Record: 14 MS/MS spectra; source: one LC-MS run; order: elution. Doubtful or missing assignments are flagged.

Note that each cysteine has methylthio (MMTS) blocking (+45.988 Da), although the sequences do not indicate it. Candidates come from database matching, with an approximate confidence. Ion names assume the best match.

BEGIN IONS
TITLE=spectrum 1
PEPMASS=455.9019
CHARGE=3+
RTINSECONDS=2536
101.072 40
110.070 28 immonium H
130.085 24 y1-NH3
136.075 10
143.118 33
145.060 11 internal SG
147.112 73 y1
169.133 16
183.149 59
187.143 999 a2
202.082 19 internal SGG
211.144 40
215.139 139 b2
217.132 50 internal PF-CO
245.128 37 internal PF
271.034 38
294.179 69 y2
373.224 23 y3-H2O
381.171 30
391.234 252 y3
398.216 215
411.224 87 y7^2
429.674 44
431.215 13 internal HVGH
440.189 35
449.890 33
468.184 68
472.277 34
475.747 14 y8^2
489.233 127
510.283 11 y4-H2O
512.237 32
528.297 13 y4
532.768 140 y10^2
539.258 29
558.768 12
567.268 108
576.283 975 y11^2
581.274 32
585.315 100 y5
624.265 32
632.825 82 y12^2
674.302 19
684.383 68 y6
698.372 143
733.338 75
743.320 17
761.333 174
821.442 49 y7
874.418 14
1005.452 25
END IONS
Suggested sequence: TLSGGEHVGHPFK
Chance of being right: 99%
Source protein: Sushi domain-containing protein (HPBE_LOCUS13571, A0A183FY74) | Position in protein: 121-133 | Measured neutral mass: 1364.684 Da

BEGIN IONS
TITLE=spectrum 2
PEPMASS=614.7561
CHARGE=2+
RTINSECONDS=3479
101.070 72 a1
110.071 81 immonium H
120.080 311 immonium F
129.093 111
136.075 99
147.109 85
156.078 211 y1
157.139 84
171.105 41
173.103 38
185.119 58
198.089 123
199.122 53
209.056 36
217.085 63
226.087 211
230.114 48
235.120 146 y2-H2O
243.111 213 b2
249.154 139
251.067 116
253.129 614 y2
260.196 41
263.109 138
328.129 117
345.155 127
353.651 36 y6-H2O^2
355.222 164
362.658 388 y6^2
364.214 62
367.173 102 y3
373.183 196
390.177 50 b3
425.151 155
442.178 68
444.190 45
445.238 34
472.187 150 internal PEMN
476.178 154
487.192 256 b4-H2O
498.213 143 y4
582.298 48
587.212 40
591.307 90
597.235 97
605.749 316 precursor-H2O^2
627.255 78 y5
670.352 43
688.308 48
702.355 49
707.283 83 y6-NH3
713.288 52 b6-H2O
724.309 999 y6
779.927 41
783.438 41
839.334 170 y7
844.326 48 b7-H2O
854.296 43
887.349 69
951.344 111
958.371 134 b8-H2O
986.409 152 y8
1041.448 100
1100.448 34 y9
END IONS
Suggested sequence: QNFDPEMNPH
Chance of being right: 99%
Source protein: Cystatin domain-containing protein (HPBE_LOCUS10395, A0A183FRE4) | Position in protein: 101-110 | Measured neutral mass: 1227.498 Da

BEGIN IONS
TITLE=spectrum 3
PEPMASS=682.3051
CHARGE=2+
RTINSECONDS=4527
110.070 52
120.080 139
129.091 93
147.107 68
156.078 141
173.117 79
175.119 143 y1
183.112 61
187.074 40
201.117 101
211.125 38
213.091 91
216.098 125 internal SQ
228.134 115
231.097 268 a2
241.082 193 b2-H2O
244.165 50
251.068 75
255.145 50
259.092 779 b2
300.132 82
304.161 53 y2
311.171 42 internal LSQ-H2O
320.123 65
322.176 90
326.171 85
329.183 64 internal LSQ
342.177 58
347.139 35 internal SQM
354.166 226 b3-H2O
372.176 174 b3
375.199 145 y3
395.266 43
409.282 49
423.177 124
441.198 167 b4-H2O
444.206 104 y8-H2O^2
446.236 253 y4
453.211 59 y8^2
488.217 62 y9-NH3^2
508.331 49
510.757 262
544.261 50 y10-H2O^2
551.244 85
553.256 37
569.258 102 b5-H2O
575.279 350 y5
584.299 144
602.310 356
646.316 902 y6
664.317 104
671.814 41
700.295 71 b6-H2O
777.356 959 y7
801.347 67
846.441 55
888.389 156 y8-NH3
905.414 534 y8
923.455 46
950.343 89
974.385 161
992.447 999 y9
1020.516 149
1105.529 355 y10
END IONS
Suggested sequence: EELSQMAEAAER
Chance of being right: 90%
Source protein: Myosin-3 (HPBE_LOCUS11362, A0A183FTG3) | Position in protein: 1745-1756 | Measured neutral mass: 1362.596 Da

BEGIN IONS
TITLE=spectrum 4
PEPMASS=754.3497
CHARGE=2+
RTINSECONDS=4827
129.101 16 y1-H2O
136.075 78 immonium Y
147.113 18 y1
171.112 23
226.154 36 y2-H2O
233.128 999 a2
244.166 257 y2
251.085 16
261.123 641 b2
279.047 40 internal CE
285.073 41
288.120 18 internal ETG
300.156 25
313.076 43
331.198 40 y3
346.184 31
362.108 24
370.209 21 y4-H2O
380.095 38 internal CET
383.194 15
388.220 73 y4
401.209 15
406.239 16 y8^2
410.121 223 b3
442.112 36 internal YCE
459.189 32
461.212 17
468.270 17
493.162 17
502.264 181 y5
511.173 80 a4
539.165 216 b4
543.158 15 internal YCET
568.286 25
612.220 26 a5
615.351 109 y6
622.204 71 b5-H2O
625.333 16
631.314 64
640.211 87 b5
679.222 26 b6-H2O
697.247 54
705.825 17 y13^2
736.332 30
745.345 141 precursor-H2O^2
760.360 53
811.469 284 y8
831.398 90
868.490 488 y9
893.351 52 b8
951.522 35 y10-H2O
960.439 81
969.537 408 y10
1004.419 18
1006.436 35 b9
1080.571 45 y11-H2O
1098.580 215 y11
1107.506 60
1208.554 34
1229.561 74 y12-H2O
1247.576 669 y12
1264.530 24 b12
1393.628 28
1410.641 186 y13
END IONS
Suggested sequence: PYCETGPVINGSPK
Chance of being right: 99%
Source protein: PHA domain (php-1, G3C8V5) | Position in protein: 136-149 | Measured neutral mass: 1506.685 Da

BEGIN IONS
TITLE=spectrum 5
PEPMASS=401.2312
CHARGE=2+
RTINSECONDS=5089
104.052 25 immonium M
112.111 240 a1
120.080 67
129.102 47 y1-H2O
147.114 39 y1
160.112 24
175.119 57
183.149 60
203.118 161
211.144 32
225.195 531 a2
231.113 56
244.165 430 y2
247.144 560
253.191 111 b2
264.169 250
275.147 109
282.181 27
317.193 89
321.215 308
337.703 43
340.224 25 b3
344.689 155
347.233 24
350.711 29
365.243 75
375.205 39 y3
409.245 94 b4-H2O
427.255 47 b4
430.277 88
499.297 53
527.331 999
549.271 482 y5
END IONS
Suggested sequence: [Delta:H(2)C(2)]-LLSSMPK
Chance of being right: 85%
Source protein: Salivary lipocalin (HPBE_LOCUS12872, A0A183FWN8) | Position in protein: 82-88 | Measured neutral mass: 800.448 Da

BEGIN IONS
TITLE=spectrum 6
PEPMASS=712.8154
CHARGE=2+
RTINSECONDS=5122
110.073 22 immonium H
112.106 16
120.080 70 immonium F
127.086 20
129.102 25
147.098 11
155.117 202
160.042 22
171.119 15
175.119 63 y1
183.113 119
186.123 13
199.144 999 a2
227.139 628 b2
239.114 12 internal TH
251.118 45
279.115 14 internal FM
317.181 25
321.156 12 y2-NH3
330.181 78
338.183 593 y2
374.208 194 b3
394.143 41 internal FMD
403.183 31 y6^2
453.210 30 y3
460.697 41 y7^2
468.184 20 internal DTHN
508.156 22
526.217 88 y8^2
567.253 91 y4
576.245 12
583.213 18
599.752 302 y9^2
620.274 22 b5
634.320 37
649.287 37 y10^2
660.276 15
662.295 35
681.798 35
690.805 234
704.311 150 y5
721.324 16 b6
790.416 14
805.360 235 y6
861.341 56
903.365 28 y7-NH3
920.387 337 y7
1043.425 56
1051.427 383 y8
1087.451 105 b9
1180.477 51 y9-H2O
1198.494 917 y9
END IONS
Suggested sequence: [Delta:H(2)C(2)]-TVFMDTHNDYR
Chance of being right: 75%
Measured neutral mass: 1423.616 Da

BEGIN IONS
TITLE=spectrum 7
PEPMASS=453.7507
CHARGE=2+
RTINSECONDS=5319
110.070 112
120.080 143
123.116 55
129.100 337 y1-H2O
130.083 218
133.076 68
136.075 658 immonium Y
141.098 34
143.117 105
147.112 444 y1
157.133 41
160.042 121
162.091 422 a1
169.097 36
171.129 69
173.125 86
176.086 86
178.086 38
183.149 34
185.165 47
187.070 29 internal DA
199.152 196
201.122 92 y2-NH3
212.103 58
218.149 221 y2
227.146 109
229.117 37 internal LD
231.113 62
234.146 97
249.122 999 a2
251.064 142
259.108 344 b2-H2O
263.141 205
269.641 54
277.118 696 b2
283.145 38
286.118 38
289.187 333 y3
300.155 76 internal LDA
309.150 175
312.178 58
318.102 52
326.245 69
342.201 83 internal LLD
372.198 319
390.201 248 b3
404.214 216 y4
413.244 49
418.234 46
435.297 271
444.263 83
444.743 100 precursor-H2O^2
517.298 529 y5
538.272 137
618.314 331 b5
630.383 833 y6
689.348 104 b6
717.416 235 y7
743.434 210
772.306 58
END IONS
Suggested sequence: [Delta:H(2)C(2)]-YSLLDAAK
Chance of being right: 85%
Source protein: Venom allergen/ancylostoma secreted protein-like 10 (G4XWX9) | Position in protein: 130-137 | Measured neutral mass: 905.487 Da

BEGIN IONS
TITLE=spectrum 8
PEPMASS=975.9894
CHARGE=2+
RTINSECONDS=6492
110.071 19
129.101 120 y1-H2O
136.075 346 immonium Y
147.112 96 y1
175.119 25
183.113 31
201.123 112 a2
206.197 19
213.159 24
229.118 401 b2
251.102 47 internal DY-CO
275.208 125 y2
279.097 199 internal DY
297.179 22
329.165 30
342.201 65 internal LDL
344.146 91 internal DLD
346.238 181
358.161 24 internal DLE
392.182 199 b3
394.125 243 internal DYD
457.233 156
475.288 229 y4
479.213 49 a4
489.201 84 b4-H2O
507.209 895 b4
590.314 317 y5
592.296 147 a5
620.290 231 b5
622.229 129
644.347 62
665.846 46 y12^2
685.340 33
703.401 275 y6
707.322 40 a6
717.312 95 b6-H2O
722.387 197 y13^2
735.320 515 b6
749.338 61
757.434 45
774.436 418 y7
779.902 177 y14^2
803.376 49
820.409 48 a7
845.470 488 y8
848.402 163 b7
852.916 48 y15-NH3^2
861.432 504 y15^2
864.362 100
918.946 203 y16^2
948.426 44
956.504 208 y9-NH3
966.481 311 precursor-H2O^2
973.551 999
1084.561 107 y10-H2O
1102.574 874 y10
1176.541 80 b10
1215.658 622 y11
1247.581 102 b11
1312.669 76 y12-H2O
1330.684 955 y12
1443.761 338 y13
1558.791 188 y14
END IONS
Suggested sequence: LDYDLDLEQAALDEAKK with an M+1 precursor
Chance of being right: 99%
Measured neutral mass: 1949.964 Da (M+1 peak)

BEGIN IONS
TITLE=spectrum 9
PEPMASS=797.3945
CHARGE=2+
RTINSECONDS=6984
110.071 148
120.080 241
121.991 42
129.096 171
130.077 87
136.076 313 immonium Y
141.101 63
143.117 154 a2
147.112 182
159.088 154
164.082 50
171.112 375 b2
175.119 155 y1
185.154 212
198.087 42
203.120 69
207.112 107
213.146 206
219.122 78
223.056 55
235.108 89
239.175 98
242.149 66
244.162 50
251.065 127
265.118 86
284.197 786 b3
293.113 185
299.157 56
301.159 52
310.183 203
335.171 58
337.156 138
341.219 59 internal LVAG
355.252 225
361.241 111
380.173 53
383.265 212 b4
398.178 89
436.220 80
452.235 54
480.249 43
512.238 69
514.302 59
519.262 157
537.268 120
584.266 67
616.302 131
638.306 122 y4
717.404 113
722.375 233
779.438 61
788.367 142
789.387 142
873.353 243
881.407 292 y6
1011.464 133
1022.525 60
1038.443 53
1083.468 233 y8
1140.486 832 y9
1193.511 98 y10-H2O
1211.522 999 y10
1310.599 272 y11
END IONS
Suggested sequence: AVLVAGSDGWWNYR
Chance of being right: 99%
Measured neutral mass: 1592.774 Da

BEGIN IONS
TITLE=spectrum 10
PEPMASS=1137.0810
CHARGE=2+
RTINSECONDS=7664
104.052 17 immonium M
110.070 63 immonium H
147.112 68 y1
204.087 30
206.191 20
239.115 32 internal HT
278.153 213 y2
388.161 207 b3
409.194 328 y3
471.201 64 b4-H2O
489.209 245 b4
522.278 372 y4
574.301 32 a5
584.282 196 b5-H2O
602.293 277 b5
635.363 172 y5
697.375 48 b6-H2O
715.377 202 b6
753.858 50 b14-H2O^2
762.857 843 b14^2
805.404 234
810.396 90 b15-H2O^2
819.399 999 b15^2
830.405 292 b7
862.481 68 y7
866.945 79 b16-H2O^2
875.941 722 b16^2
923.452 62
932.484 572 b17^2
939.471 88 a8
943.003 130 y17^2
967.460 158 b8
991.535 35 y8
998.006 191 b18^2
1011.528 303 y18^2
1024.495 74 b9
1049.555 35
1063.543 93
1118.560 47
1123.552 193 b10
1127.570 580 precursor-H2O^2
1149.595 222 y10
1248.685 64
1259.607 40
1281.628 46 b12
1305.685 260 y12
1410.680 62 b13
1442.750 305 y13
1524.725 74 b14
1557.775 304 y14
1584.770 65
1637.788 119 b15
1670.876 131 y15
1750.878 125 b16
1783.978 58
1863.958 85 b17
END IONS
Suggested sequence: SYHTLIDHGVSAENIILMMK with an M+1 precursor
Chance of being right: 99%
Measured neutral mass: 2272.147 Da (M+1 peak)

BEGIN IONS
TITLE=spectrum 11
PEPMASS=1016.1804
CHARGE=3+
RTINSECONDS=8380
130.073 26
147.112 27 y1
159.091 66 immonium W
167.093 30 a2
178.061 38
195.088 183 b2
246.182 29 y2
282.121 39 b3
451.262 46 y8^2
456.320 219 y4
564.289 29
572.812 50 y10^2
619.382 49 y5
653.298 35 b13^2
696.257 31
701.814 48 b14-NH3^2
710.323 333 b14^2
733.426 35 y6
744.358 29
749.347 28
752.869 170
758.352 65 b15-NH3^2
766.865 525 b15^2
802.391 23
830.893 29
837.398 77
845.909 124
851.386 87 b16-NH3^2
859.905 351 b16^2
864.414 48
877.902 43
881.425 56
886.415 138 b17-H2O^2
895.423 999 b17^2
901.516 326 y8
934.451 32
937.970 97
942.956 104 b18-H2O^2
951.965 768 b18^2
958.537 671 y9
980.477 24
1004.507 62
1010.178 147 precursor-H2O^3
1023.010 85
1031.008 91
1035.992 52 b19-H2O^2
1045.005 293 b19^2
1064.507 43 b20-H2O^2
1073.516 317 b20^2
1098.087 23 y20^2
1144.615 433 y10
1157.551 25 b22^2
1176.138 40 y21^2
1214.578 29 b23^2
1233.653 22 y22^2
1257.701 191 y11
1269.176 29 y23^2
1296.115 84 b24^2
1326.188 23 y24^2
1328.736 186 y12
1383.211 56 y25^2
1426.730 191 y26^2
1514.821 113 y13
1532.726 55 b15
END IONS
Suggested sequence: GHSNNADRPGLGENIWALWGPANYPLVK
Chance of being right: 99%
Source protein: Venom allergen/ancylostoma secreted protein-like 3 isoform 1 (G4XWX0) | Position in protein: 320-347 | Measured neutral mass: 3045.519 Da

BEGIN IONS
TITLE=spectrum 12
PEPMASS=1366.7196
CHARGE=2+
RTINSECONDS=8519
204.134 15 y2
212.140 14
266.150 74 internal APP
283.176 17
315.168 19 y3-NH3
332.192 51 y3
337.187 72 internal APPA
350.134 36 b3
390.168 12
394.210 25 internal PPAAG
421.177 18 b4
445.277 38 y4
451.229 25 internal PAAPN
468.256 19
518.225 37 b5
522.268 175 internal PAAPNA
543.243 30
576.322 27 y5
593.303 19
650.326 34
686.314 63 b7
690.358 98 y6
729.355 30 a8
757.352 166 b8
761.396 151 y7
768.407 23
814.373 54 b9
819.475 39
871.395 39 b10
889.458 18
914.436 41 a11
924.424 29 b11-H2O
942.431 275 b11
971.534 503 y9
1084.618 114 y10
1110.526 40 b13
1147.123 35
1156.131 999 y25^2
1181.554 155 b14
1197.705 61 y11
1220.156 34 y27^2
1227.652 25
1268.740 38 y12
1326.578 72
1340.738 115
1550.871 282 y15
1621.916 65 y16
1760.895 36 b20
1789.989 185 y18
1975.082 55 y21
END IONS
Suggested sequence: YEGAPPAAGGAPAAPNAALLPLANMIQGK with an M+1 precursor
Chance of being right: 99%
Source protein: Venom allergen/ancylostoma secreted protein-like 1 isoform 4 (G4XWW6) | Position in protein: 143-171 | Measured neutral mass: 2731.425 Da (M+1 peak)

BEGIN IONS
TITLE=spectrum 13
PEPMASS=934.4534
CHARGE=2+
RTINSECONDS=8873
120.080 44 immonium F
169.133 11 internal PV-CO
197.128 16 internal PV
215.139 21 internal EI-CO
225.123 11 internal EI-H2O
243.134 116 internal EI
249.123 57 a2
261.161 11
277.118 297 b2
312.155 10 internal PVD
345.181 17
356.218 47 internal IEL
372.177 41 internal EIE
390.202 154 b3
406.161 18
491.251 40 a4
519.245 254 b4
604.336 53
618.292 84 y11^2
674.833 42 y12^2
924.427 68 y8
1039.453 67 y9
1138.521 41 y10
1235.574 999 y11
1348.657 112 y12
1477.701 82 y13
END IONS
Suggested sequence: FEIELPVDSVELCATR with an M+1 precursor
Chance of being right: 90%
Source protein: Apple domain-containing protein (HPBE_LOCUS4672, A0A183FE94) | Position in protein: 936-951 | Measured neutral mass: 1866.892 Da (M+1 peak)

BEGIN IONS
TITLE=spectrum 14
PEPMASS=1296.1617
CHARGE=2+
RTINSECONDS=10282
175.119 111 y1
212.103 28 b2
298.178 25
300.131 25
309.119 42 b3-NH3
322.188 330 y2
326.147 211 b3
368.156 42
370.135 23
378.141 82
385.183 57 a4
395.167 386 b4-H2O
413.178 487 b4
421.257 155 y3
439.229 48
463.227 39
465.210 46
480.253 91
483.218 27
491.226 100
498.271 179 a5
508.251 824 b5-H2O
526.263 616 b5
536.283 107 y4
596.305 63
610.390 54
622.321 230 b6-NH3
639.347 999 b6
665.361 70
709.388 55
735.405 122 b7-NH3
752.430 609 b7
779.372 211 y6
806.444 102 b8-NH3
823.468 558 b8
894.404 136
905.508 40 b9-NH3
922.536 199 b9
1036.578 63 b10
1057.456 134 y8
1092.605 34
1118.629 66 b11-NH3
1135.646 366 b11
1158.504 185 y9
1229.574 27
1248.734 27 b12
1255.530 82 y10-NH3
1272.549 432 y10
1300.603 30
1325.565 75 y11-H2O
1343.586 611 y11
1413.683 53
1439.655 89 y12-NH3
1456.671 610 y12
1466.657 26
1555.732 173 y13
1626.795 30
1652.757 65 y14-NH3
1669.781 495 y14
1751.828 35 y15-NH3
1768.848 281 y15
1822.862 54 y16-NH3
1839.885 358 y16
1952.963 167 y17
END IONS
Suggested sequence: [Delta:H(2)C(2)]-QGNSILLAVNVLANTYDNEDVFR
Chance of being right: 90%
Measured neutral mass: 2590.309 Da

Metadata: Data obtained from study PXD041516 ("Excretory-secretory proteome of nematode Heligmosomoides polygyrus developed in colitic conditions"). Sample from Heligmosomoides polygyrus bakeri. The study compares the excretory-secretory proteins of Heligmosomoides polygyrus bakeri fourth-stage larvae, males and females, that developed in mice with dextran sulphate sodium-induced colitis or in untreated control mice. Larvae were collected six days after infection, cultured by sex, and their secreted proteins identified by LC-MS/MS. L4 larvae collected 6 days post infection, cultured in vitro by sex; excretory-secretory proteins trypsin digested; LC-MS/MS on LTQ Orbitrap Elite (HCD); Mascot search against NCBInr Nematoda. The sample: material: excretory-secretory products; time: L4 stage (6 days post infection). Proteins were cut into peptides with trypsin. The mass spectrometer used for acquisition was LTQ Orbitrap Elite.